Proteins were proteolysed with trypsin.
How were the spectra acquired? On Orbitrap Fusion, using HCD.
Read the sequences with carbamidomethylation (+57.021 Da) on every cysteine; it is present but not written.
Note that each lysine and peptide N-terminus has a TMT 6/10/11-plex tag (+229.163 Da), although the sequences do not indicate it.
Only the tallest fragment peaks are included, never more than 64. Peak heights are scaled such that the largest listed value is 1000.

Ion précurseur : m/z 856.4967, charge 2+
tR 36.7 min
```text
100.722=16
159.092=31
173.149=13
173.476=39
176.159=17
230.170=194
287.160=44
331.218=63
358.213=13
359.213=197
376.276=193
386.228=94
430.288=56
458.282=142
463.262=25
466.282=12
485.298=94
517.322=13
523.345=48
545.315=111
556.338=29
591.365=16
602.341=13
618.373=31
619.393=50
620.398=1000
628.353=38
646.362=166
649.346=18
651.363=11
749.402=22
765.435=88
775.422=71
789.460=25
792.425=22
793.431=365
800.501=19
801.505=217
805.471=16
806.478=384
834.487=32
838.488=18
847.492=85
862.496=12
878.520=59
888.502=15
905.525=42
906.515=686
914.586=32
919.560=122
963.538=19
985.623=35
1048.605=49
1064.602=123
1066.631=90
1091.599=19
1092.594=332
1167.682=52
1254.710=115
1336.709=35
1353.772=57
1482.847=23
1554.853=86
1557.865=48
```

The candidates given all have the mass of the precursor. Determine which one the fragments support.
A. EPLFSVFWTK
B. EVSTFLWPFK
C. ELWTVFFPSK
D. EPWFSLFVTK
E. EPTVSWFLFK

Answer: B
For the b and y ions, the match counts are 4 for A, 17 for B, 4 for C, 4 for D and 6 for E.

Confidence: secure
Peaks accounted for: 159.092 [Imm-W] | 230.170 [tag ion] | 331.218 [a1] | 359.213 [b1] | 376.276 [y1] | 430.288 [a2] | 458.282 [b2] | 517.322 [a3] | 523.345 [y2] | 545.315 [b3] | 620.398 [y3] | 628.353 [b4-H2O] | 646.362 [b4] | 765.435 [a5] | 775.422 [b5-H2O] | 793.431 [b5] | 806.478 [y4] | 847.492 [precursor-H2O 2+] | 878.520 [a6] | 888.502 [b6-H2O] | 906.515 [b6] | 919.560 [y5] | 1064.602 [a7] | 1066.631 [y6] | 1092.594 [b7] | 1167.682 [y7] | 1254.710 [y8] | 1336.709 [b9] | 1353.772 [y9]